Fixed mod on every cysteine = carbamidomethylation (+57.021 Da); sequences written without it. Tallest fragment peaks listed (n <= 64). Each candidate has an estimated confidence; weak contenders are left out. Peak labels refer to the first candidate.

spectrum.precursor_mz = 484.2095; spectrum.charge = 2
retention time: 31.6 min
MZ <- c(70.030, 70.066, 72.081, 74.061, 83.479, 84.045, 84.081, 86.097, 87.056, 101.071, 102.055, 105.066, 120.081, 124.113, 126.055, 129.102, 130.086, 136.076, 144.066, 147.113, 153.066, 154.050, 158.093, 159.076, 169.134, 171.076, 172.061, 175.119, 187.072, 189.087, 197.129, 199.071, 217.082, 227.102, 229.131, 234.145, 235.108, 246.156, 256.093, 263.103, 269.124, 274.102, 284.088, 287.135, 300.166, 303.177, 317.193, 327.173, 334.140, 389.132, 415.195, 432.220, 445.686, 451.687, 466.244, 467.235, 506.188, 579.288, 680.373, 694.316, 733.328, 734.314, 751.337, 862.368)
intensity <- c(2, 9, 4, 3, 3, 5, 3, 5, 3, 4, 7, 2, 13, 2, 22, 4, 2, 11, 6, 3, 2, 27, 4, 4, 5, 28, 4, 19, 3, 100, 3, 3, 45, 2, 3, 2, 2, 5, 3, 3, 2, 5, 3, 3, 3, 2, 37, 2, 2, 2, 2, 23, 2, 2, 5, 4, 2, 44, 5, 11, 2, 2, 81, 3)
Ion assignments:
84.05,immonium E-H2O
102.06,immonium E
120.08,immonium F
158.09,y1-NH3
159.08,int EG-CO
175.12,y1
187.07,int EG
189.09,a2
199.07,b2-H2O
217.08,b2
229.13,y2-NH3
235.11,int DF-CO
246.16,y2
256.09,b3-H2O
263.10,int DF
274.10,b3
300.17,y3-NH3
317.19,y3
334.14,int FDA
389.13,b4
415.20,y4-NH3
432.22,y4
579.29,y5
694.32,y6
733.33,y7-H2O
734.31,y7-NH3
751.34,y7
862.37,y8-H2O
Assignment: SEGDFDAAR, confident, 99%
Theoretical neutral mass: 966.4043 Da; Error: +0.2 ppm; Matched intensity: 69%; From protein: Peptidase family M49 (PBR_0117, D8DXT4); Taxon: Segatella baroniae; Stretches of unproven order: S1-E2

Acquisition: The sample analysed here came from Segatella baroniae B14. The protease here was trypsin. The mass spectrometer used was Q Exactive HF, with HCD as the fragmentation method.